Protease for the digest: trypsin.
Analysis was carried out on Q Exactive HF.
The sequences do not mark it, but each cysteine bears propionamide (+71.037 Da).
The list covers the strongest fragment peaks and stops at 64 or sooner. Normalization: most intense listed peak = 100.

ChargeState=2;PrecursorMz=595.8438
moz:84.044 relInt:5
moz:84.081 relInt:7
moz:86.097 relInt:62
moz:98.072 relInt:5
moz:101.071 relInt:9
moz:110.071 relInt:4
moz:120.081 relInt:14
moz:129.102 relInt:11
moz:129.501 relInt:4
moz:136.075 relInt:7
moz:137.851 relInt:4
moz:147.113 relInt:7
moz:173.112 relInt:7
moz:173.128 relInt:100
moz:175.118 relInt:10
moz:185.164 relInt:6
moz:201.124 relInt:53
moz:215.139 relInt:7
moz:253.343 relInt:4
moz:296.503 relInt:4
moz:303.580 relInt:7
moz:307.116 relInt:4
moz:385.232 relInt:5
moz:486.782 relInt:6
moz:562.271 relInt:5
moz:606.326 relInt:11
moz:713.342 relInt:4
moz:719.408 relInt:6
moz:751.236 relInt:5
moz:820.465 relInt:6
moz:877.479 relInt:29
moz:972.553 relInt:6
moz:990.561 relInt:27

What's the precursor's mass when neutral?
1189.673 Da, from (m/z − 1.00728) × 2.

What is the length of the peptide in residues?
11 residues long.

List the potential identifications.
{"TVLGTIMNTIK": 0.99}

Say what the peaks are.
84.08 [imm(K-NH3)] | 86.10 [imm(L/I)] | 129.10 [y1-H2O] | 147.11 [y1] | 173.13 [a2] | 201.12 [b2] | 215.14 [TI internal] | 486.78 [y9-H2O++] | 606.33 [y5] | 719.41 [y6] | 820.47 [y7] | 877.48 [y8] | 972.55 [y9-H2O] | 990.56 [y9]

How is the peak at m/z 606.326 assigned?
m/z 606.326: y5, the last 5 residues (MNTIK), charge 1+.